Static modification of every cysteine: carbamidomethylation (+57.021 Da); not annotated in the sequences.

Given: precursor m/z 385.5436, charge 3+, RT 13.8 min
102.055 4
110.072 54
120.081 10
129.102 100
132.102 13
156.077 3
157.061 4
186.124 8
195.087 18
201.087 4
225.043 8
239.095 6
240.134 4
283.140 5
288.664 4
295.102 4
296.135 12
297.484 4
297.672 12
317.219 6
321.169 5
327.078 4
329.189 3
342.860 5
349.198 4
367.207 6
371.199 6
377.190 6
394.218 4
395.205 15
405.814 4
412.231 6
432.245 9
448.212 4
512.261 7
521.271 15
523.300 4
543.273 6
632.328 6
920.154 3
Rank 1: HGTVKAEN(deam)GKL (secure)
Modifications: deamidation on N8 | Chemical formula: C49H83N15O17 | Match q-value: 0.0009 | Protein: Glyceraldehyde-3-phosphate dehydrogenase (GAPDH, P04406) | Residues: 57-67 | Observed mass: 1153.609 Da
Assignments: 102.055 -> immonium E | 110.072 -> immonium H | 132.102 -> y1 | 186.124 -> int(GK) | 195.087 -> b2 | 201.087 -> int(AE) | 288.664 -> b6-H2O^2 | 296.135 -> b3 | 297.672 -> b6^2 | 317.219 -> y3 | 367.207 -> a4 | 377.190 -> b4-H2O | 395.205 -> b4 | 432.245 -> y4 | 448.212 -> b9^2 | 512.261 -> b10^2 | 523.300 -> b5 | 543.273 -> y5-H2O | 632.328 -> y6

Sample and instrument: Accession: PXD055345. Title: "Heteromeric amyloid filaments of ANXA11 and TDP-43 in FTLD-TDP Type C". The analysed material came from Homo sapiens. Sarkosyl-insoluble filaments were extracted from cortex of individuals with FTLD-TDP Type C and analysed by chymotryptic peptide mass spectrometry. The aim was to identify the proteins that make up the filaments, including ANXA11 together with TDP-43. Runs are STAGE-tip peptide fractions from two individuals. Experimental condition: material: prefrontal cortex, sarkosyl-insoluble filament extract; clinical group: FTLD-TDP type C; extract: sarkosyl-insoluble, chymotrypsin digest; fraction: 5. Digested with chymotrypsin. Peptides were fragmented with HCD and the spectra were recorded on Q Exactive Plus.